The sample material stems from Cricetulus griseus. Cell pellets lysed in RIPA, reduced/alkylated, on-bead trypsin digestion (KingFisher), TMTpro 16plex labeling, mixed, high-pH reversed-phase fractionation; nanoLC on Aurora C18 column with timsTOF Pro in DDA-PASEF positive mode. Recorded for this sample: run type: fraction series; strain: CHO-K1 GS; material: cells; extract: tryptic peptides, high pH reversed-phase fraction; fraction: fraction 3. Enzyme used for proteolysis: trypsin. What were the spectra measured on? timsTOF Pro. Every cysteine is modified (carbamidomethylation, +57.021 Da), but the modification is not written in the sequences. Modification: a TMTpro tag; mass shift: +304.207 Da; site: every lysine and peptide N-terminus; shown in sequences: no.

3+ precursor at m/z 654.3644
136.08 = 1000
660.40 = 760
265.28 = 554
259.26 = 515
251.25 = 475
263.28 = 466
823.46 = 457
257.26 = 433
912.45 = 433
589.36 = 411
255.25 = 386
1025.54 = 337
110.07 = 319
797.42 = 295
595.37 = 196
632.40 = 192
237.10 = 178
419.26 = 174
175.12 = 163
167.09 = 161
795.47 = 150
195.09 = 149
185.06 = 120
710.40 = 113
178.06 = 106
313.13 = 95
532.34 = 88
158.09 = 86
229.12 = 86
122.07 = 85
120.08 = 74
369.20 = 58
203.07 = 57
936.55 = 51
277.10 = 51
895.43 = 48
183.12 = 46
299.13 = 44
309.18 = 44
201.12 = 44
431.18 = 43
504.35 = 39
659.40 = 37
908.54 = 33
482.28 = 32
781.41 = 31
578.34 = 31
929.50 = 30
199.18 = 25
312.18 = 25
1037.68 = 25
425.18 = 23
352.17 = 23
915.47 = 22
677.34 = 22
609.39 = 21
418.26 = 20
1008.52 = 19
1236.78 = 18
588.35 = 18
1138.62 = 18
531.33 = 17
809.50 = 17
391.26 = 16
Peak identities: y_1 +R (175.12), y_3 +GH (369.20), y_4 +L (482.28), y_5 +L (595.37), y_6 +D (710.40), y_7 +S (797.42), y_8 +D (912.45), y_9 +I (1025.54), y_10 +I (1138.62), b_1 +N (419.26), b_2 +L (532.34), b_3 +G (589.36), b_4 +A (660.40), b_5 +Y (823.46), b_6 +I (936.55), y_1-NH3 (158.09), y_3-NH3 (352.17), y_5-NH3 (578.34), y_8-NH3 (895.43), y_9-NH3 (1008.52), a_1 (391.26), a_2 (504.35), a_4 (632.40), a_5 (795.47), DS internal (203.07), IDSD internal (431.18), imm(H) (110.07), imm(Y) (136.08)
What it could be:
  NLGAYIIDSDLLGHR [0.99]
PTMs: only the fixed ones | Formula: C81[13C]7H142N22[15N]2O26 | Monoisotopic mass: 1960.0703 Da | Intensity explained: 56% | Bonds covered: 13 of 14 | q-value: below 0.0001 | Protein match: Bifunctional coenzyme A synthase (Coasy, G3HLX5) | Stretches of unproven order: G13-H14